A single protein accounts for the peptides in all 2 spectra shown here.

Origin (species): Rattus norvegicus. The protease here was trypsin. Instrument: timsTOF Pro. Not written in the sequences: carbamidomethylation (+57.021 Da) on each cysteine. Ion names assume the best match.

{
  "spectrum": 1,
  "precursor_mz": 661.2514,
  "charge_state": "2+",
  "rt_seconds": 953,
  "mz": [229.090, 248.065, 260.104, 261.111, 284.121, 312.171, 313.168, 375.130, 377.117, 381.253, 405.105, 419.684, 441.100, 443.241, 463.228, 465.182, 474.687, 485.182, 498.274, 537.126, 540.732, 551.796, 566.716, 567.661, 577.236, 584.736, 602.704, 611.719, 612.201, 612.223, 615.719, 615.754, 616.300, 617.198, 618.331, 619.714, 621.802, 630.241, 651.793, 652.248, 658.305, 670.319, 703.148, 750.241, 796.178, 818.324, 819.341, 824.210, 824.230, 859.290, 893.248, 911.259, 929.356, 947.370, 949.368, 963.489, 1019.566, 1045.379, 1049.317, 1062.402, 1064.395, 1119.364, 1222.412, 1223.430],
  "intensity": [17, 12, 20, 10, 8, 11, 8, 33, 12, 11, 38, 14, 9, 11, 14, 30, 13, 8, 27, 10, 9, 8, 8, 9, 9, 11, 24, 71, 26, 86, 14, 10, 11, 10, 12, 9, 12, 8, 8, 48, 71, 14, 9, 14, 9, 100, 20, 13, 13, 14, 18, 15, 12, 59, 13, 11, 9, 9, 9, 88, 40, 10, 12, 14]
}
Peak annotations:
- b2, 260.10
- b3, 375.13
- int(CDE), 405.11
- y7-H2O^2, 465.18
- y4, 498.27
- y9^2, 611.72
- y9^2 iso1, 612.22
- parent-H2O^2, 652.25
- y5, 658.31
- b6, 824.23
- b7-H2O, 893.25
- b7, 911.26
- y7-H2O, 929.36
- y7, 947.37
- y8-NH3, 1045.38
- y8, 1062.40
ID: VCDECCSVHR
Certainty: confident
Next best: none

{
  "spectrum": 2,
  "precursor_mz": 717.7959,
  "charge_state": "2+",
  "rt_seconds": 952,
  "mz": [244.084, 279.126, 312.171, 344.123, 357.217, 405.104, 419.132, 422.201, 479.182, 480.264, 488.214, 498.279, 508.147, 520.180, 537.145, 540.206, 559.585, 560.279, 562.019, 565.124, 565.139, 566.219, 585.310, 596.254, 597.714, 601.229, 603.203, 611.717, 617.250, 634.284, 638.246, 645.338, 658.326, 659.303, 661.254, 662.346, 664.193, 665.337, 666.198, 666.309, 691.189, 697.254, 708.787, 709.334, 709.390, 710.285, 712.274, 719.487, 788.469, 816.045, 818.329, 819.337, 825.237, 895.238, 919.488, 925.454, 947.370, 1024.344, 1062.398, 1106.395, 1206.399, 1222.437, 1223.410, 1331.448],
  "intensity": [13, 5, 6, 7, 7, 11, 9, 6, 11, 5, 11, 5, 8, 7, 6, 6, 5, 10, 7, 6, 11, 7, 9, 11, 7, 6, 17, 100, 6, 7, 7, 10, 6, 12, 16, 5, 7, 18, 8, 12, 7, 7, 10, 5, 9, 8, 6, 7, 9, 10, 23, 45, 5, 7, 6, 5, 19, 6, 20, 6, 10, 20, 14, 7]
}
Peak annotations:
- y2, 312.17
- int(CDE), 405.10
- y4-H2O, 480.26
- b4, 488.21
- y4, 498.28
- y9-NH3^2, 603.20
- y9^2, 611.72
- b5, 617.25
- y10^2, 661.25
- parent-H2O^2, 708.79
- y6, 818.33
- y7, 947.37
- b8, 1024.34
- y8, 1062.40
- y9, 1222.44
ID: LVCDECCSVHR
Certainty: confident
Next best: none

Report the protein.
ARF GTPase-activating protein GIT1 (Git1, Q9Z272).

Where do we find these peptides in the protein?
LVCDECCSVHR (29-39), VCDECCSVHR (30-39).

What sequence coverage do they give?
11 of its 770 residues (1%).